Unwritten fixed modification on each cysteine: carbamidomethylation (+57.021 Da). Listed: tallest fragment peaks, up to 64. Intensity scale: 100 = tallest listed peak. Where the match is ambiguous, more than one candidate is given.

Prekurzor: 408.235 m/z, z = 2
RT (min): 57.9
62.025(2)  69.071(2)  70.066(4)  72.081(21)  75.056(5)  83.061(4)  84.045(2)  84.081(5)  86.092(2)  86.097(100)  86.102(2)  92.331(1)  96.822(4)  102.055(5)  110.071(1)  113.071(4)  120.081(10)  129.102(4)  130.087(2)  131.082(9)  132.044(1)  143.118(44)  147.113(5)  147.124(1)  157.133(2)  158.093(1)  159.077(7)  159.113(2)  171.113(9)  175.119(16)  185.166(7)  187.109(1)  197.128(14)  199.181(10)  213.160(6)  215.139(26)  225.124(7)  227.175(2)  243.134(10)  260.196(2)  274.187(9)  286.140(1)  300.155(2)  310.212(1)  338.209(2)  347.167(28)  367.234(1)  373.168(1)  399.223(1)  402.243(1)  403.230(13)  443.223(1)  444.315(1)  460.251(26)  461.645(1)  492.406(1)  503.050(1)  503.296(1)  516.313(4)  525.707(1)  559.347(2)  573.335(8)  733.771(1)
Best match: no confident match
Measured neutral mass: 814.455 Da

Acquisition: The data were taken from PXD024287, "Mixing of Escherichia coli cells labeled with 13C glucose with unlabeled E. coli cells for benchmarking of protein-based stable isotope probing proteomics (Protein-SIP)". The material is from Escherichia coli. The sample: strain: K-12; material: cell pellet; medium: M9 minimal medium with glucose. Proteins were digested with trypsin. The instrument in this experiment was Q Exactive Plus; ions were fragmented by HCD.